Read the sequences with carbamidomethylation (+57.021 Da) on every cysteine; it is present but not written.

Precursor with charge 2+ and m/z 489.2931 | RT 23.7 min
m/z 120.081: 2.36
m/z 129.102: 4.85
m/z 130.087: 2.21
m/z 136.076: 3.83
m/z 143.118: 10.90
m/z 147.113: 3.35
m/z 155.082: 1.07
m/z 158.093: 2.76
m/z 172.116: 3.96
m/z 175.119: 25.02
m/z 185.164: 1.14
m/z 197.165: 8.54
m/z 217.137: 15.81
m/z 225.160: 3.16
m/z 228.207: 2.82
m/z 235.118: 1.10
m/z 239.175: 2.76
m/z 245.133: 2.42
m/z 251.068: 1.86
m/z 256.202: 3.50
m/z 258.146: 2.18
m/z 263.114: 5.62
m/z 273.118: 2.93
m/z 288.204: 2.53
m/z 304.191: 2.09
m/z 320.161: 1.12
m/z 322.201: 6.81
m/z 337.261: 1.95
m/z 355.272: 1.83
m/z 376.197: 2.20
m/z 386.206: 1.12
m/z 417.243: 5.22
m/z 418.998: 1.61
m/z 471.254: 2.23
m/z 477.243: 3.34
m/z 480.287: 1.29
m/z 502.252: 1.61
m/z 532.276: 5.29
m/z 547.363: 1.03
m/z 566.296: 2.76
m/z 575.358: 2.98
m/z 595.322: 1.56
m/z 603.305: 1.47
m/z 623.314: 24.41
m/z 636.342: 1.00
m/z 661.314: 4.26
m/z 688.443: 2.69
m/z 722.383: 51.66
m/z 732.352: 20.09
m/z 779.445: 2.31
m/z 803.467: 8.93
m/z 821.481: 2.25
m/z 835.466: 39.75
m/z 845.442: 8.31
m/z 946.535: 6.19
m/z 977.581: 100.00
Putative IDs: {"LLKGYDIR": 0.95}
Modifications: none
Elemental formula: C45H76N12O12
Error: +1.1 ppm
Bond coverage: 5 of 7
Residues whose order the peaks leave open: L1-K3
Fragment matches: 175.119 y1, 288.204 y2, 566.296 y4, 623.314 y5, 355.272 b3, 575.358 b5, 803.467 b7, 158.093 y1-NH3, 386.206 y3-NH3, 337.261 b3-H2O, 547.363 a5, 480.287 precursor-H2O++, 977.581 precursor, 136.076 imm(Y)
Probable co-eluting peptide: MLAEDELR, 2+, precursor 488.74. Ions: 245.133 b2, 532.276 y4, 661.314 y5, 732.352 y6, 845.442 y7

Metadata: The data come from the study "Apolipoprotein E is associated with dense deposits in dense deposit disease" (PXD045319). Species sampled: Homo sapiens. Recorded for this sample: material: laser-microdissected glomeruli (FFPE kidney biopsy). Proteins were subjected to digestion with trypsin.